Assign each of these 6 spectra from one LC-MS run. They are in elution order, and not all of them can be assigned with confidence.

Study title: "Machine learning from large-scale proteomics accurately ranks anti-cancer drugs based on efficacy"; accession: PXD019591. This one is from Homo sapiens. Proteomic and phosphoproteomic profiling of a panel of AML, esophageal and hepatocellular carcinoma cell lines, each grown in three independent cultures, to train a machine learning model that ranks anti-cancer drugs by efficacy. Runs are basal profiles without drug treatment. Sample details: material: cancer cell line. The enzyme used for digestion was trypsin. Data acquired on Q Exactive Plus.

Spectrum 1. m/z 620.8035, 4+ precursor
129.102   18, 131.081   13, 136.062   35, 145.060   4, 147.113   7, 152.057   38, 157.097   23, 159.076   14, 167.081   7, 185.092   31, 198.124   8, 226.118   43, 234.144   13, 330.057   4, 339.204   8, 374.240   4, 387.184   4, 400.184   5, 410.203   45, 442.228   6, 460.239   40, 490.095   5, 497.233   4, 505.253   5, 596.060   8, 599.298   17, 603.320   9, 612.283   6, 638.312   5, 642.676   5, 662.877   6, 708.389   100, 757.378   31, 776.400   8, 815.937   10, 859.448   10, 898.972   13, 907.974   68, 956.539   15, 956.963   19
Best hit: ASPSPQPSSQPLQIHRQT(ph)PESK
Estimated confidence: very likely
Mods: phosphorylation on T18; Protein match: Echinoderm microtubule-associated protein-like 4 (EML4, Q9HC35); Order not shown by the fragments: A1-S2, P3-Q6, P7-Q10, P11-T18, P19-E20
Interpreted peaks: y1-H2O = 129.10, a2 = 131.08, y1 = 147.11, internal SP-CO = 157.10, b2 = 159.08, internal SP-H2O = 167.08, internal SP = 185.09, internal PQ-CO = 198.12, internal PQ = 226.12, y2 = 234.14, internal QPL = 339.20, internal QPSS = 400.18, internal PSPQ = 410.20, y4-H2O = 442.23, y4 = 460.24, internal PQPSS = 497.23, y12+++ = 505.25, y10-H3PO4++ = 603.32, y16+++ = 638.31, y12-H3PO4++ = 708.39, y12++ = 757.38, y14-H3PO4++ = 815.94, y15-H3PO4++ = 859.45, y16-H3PO4++ = 907.97, y16++ = 956.96

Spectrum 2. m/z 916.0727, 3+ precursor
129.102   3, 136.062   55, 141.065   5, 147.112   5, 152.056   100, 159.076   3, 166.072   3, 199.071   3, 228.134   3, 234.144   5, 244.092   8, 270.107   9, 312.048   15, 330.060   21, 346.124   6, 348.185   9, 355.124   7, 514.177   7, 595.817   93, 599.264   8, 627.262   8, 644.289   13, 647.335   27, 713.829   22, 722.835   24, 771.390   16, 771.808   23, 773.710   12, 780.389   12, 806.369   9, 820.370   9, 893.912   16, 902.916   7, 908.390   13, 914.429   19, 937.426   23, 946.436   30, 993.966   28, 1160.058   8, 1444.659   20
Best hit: ASEENLLSSSSVPSADRDSS(ph)PTTNSK
Estimated confidence: toss-up
Alternatives: ASEENLLSSSSVPSADRDS(ph)SPTTNSK (long shot); ASEENLLSSSSVPS(ph)ADRDSSPTTNSK (long shot)
These differ only in where the modification sits.
Protein match: Eukaryotic translation initiation factor 4E transporter (EIF4ENIF1, Q9NRA8)
Interpreted peaks, taking the likeliest candidate: y1-H2O = 129.10, b2-H2O = 141.07, y1 = 147.11, b2 = 159.08, y2 = 234.14, b3-H2O = 270.11, internal SEE = 346.12, y3 = 348.19, b5-NH3 = 514.18, b6-NH3 = 627.26, b6 = 644.29, y6 = 647.34, y14-H3PO4++ = 722.84, y23+++ = 820.37, y18-H3PO4++ = 902.92, y17++ = 908.39, y19-H3PO4++ = 946.44, y14-H3PO4 = 1444.66

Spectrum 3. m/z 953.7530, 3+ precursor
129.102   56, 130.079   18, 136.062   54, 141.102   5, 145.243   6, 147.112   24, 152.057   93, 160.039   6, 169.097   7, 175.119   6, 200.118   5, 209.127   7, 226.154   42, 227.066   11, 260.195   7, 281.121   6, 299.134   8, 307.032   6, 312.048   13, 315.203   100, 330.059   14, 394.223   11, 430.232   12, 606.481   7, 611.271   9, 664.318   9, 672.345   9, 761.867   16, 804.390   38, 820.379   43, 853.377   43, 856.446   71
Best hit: KPWTC(cam)FPKPSNS(ph)QPTS(ph)PSLEDPAK
Estimated confidence: long shot
Alternatives: KPWTC(cam)FPKPSNSQPT(ph)S(ph)PSLEDPAK (long shot); KPWTC(cam)FPKPS(ph)NSQPTS(ph)PSLEDPAK (long shot); KPWTC(cam)FPKPSNS(ph)QPT(ph)SPSLEDPAK (long shot)
These differ only in where the modification sits.
Interpreted peaks, taking the likeliest candidate: y1-H2O = 129.10, internal PA-CO = 141.10, y1 = 147.11, internal PA = 169.10, b2-NH3 = 209.13, b2 = 226.15, internal PSN-H2O = 281.12, internal PSN = 299.13, y3 = 315.20, b3-H2O = 394.22, y4 = 430.23, y11++ = 611.27, y6 = 672.35, b6 = 820.38, y8 = 856.45

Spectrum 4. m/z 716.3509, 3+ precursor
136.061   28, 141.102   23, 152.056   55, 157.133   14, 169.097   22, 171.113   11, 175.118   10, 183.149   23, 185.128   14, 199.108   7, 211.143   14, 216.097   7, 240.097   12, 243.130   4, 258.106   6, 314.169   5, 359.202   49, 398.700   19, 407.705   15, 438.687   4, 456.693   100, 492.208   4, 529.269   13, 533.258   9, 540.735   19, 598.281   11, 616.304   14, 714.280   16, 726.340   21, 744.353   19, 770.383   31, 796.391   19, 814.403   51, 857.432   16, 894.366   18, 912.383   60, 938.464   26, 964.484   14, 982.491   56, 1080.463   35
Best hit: ALEQSQSLPLPAPTSTS(ph)PSR
Estimated confidence: very likely
Alternatives: ALEQSQSLPLPAPTS(ph)TSPSR (long shot)
These differ only in where the modification sits.
Mods: phosphorylation on S17; Protein match: Guanine nucleotide exchange factor DBS (MCF2L, O15068); Order not shown by the fragments: A1-L2, Q4-S7, P9-L10, P13-T14, S15-S17, P18-S19
Interpreted peaks, taking the likeliest candidate: internal PA-CO = 141.10, a2 = 157.13, internal PA = 169.10, internal PT-CO = 171.11, y1 = 175.12, internal LP-CO = 183.15, b2 = 185.13, internal PT = 199.11, internal LP = 211.14, internal QS = 216.10, internal EQ-H2O = 240.10, internal EQ = 258.11, b3 = 314.17, y3 = 359.20, y8-H3PO4++ = 407.71, y8++ = 456.69, y9++ = 492.21, y10++ = 540.74, y6-H3PO4 = 616.30, y6 = 714.28, b7-H2O = 726.34, b7 = 744.35, y8-H3PO4 = 814.40, b8 = 857.43, y8-H2O = 894.37, y8 = 912.38, y10-H3PO4 = 982.49, y10 = 1080.46

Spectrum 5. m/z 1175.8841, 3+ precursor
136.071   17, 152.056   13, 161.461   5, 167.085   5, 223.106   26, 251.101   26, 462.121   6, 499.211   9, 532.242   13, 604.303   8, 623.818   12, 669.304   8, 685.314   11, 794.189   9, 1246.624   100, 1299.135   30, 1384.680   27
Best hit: SYIEGYVPSQADVAVFEAVSS(ph)PPPADLC(cam)HALR
Estimated confidence: toss-up
Alternatives: SYIEGYVPS(ph)QADVAVFEAVSSPPPADLC(cam)HALR (long shot)
These differ only in where the modification sits.
Interpreted peaks, taking the likeliest candidate: a2 = 223.11, b2 = 251.10, internal PSQAD = 499.21, b5-H2O = 532.24, y11++ = 623.82, y11 = 1246.62

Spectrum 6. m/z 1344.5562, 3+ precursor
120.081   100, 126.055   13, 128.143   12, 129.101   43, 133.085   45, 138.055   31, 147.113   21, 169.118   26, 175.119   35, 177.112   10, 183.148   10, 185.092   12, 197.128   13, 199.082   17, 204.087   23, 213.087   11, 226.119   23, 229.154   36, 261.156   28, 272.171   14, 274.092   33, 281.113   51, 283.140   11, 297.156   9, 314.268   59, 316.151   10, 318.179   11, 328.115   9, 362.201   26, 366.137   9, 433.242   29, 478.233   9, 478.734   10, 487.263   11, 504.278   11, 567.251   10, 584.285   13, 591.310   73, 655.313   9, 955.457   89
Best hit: SQSEESASAFSADDLMSIDLAEQMANDSDDS(ph)ISAATNK
Estimated confidence: long shot
Alternatives: SQSEESASAFSADDLMSIDLAEQMANDS(ph)DDSISAATNK (long shot)
These differ only in where the modification sits.
Interpreted peaks, taking the likeliest candidate: F immonium = 120.08, y1-H2O = 129.10, y1 = 147.11, y2 = 261.16, internal SID = 316.15, y3 = 362.20, y4 = 433.24, y5 = 504.28, y6 = 591.31